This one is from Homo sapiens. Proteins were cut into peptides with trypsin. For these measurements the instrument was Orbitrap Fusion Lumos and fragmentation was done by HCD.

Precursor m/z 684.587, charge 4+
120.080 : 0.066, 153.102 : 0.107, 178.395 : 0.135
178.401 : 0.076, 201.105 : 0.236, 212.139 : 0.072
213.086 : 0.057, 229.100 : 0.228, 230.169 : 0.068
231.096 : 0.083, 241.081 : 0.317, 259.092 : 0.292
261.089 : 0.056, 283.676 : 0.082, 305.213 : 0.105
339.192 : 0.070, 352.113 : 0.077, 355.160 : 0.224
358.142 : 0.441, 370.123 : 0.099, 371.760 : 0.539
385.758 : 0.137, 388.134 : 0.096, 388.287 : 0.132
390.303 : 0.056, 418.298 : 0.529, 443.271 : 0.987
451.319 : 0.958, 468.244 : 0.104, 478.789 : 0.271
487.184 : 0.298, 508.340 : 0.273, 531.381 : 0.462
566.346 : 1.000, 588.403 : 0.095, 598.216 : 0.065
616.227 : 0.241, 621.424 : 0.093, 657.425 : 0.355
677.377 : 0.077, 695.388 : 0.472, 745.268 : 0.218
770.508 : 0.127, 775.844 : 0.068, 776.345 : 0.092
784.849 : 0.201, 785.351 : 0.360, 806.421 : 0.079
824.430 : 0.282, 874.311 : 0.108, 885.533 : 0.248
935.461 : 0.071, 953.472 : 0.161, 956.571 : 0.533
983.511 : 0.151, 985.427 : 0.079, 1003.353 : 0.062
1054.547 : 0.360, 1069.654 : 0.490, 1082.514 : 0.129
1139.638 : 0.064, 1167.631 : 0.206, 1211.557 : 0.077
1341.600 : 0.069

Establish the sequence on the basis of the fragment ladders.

A precursor at m/z 684.587 with charge 4+ means a neutral mass of 2734.319 Da.

y series, C-terminal end first, starting from the mass of water plus a proton (19.018):
y1 451.319: +432.301 = K(+304.21)
y2 566.346: +115.027 = D
y3 695.388: +129.042 = E
y4 824.430: +129.042 = E
y5 953.472: +129.042 = E
y6 1082.514: +129.042 = E
y7 1211.557: +129.043 = E
From the last y ion up to MH+: 1523.77 = an unassigned stretch

The b series is read from the N-terminus and starts from a proton (1.007):
b1 418.298: +417.291 = L/I with the terminal +304.21
b2 531.381: +113.083 = L/I
b3 588.403: +57.022 = G
b(n) 983.511: +395.108 = an unassigned stretch
b(n) 1054.547: +71.036 = A
b(n) 1167.631: +113.084 = L/I

Between the cleavages of b 1167.631 and y 1211.557, by the precursor mass: 357.15 = an unassigned stretch

The steps fix (tmtpro)-LLG<gap 395.108>AL<gap 357.15>EEEEEDK(tmtpro), where a mass stands for residues that they leave open. L = Leu or Ile.

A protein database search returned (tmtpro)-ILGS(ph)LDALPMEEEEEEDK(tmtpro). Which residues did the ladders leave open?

Gap 395.108 -> S(ph)LD (395.109)
Gap 357.15 -> PME (357.136)
The peptide's calculated mass is 2734.316 Da.

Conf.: confident, 99%
Assigned peaks: y2 = 566.346, y1 = 451.319, b7-H3PO4 = 956.571, b1 = 418.298, b8-H3PO4 = 1069.654, y3 = 695.388, b2 = 531.381, internal PME = 358.142, b7 = 1054.547, y10²⁺ isotope = 785.351, b4-H3PO4 = 657.425, internal EE-H2O = 241.081, internal PMEE = 487.184, internal EE = 259.092, y4 = 824.430, b6-H3PO4 = 885.533, internal PMEEE = 616.227, internal PM-CO = 201.105, internal PM = 229.100, internal PMEEEE = 745.268, b8 = 1167.631, y10²⁺ = 784.849, y5 = 953.472, b6 = 983.511, y6 = 1082.514, b5-H3PO4 = 770.508, cleaved tag = 305.213, internal EEE-H2O = 370.123, internal EEE = 388.134, b3 = 588.403, y10-H2O²⁺ isotope = 776.345, internal EE-CO = 231.096, y2²⁺ = 283.676, y4-H2O = 806.421, y3-H2O = 677.377, y7 = 1211.557, y5-H2O = 935.461, y3-H2O²⁺ = 339.192, y10-H2O²⁺ = 775.844, a8 = 1139.638, a1 = 390.303, internal ME = 261.089